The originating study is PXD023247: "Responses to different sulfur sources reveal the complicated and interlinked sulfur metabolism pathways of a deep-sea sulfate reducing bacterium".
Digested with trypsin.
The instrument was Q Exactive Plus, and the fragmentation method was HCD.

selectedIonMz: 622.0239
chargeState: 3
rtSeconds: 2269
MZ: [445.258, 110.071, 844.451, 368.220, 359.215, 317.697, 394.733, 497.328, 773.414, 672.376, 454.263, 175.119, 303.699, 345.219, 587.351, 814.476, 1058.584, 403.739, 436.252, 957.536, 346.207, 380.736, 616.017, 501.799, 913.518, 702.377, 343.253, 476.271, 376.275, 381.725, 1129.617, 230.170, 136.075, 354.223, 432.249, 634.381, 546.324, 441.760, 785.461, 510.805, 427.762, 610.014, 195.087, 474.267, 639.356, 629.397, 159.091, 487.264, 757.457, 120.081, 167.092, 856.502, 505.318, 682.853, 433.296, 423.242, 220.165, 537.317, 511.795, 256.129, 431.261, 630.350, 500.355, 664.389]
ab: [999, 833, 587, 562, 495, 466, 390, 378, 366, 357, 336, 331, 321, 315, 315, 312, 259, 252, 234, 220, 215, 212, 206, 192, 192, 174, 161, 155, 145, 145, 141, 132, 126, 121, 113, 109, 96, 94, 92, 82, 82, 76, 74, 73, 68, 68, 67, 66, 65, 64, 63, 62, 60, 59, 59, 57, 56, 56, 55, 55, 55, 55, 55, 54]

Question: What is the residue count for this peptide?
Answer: Residues: 16.

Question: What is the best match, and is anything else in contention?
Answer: (tmt)-LPGHTATLAADLEAVR, confident, 99%

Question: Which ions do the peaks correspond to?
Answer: 110.07 imm(H); 167.09 internal GH-CO; 175.12 y1; 195.09 internal GH; 230.17 tag ion; 317.70 b4²⁺; 343.25 b1; 359.22 b5-H2O²⁺; 368.22 b5²⁺; 394.73 b6-H2O²⁺; 403.74 b6²⁺; 445.26 b7-H2O²⁺; 454.26 b7²⁺; 474.27 y4; 497.33 b3; 501.80 b8-H2O²⁺; 510.81 b8²⁺; 537.32 b9-H2O²⁺; 546.32 b9²⁺; 587.35 y5; 616.02 parent-H2O³⁺; 630.35 b11-H2O²⁺; 634.38 b4; 639.36 b11²⁺; 702.38 y6; 773.41 y7; 844.45 y8; 957.54 y9; 1058.58 y10; 1129.62 y11